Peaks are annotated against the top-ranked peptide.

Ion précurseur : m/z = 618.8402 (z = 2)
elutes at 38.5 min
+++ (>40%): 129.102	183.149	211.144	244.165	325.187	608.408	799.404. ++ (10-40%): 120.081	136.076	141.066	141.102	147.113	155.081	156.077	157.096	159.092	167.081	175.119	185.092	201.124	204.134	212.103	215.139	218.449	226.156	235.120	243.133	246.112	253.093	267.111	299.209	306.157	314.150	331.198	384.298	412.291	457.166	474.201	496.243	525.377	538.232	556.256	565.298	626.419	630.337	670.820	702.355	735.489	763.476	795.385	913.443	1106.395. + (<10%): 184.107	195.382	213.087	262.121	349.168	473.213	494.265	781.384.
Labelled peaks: 147.113 y1 +K, 244.165 y2 +P, 331.198 y3 +S, 494.265 y4 +Y, 565.298 y5 +A, 702.355 y6 +H, 799.404 y7 +P, 913.443 y8 +N, 211.144 b2 +IP, 129.102 y1-H2O, 226.156 y2-H2O, 781.384 y7-H2O, 183.149 a2, 306.157 internal-PHA, 325.187 internal-PLN, 630.337 internal-PLNPHA, 136.076 Y immonium
Likeliest peptide: IPLNPHAYSPK, 99%
PTMs: none
Monoisotopic mass: 1235.6663 Da
Matched intensity: 43%
Backbone bonds with an ion: 9 of 10
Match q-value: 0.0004
Precursor neutral mass: 1235.666 Da
Specificity: one end was not made by the enzyme

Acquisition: Sample details: material: conidial surface peptides (trypsin shaving); medium: potato dextrose agar. Enzymatic digestion was performed using trypsin. The instrument in this experiment was Q Exactive HF.